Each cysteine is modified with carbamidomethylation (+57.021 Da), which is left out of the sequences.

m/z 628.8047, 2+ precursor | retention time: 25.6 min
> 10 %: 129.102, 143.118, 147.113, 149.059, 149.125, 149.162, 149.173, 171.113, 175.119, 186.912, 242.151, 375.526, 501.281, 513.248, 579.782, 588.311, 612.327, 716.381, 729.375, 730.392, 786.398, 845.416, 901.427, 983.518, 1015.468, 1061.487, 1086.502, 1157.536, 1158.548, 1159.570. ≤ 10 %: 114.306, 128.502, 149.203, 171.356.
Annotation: 175.119 y1 | 501.281 y4 | 729.375 y6 | 786.398 y7 | 901.427 y8 | 1015.468 y9 | 1086.502 y10 | 1157.536 y11 | 171.113 b2 | 242.151 b3 | 143.118 a2
Suggested sequence: VAANDGPMPQTR, very strong, 99%
Modifications: none | Molecular formula: C51H85N17O18S | Calculated mass: 1255.5979 Da | Error: -2.4 ppm | Share of listed intensity explained: 50% | Bonds covered: 8 of 11 | Termini: one end was not made by the enzyme

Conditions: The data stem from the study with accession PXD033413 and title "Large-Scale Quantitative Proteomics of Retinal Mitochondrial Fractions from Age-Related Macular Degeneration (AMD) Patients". Species sampled: Homo sapiens. Experimental condition: material: retinal pigment epithelium, organelle-enriched fraction; clinical group: early AMD (Minnesota Grading System stage 2). Digest: trypsin. Note that the instrument was Orbitrap Fusion Lumos.